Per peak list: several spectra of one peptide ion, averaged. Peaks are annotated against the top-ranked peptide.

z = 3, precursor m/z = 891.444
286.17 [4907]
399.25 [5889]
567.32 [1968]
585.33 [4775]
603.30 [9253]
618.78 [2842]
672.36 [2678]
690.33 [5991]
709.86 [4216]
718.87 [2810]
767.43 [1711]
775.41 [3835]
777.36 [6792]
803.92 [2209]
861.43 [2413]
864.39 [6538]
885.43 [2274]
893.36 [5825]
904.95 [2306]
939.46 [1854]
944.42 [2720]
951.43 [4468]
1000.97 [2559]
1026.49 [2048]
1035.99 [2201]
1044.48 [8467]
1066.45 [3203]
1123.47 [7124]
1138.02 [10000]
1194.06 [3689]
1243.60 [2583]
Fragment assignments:
286.17 → b3
399.25 → b4
567.32 → b5-18
585.33 → b5
603.30 → y7
618.78 → y14^2+
672.36 → b6
690.33 → y8
709.86 → b13-18^2+
718.87 → b13^2+
767.43 → b7-18
775.41 → b14^2+
777.36 → y9
803.92 → b15^2+
861.43 → b16^2+
864.39 → y10
885.43 → prec-18^3+
904.95 → b17^2+
939.46 → b18-18^2+
944.42 → y20^2+
951.43 → y11
1000.97 → y21^2+
1026.49 → b20-18^2+
1044.48 → y22^2+
1066.45 → y12
1123.47 → y13
1194.06 → y24^2+
1243.60 → y25^2+
Best candidate: SVVLWSIQDHISALGDSSSSPGASGSK (99%)
Mods: none; Matched intensity: 86%; Bonds covered: 14 of 26; Stretches of unproven order: S1-V2, Q8-A13, P21-K27

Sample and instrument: Sampled organism(s): Zea mays. Peptide fragmentation: CID.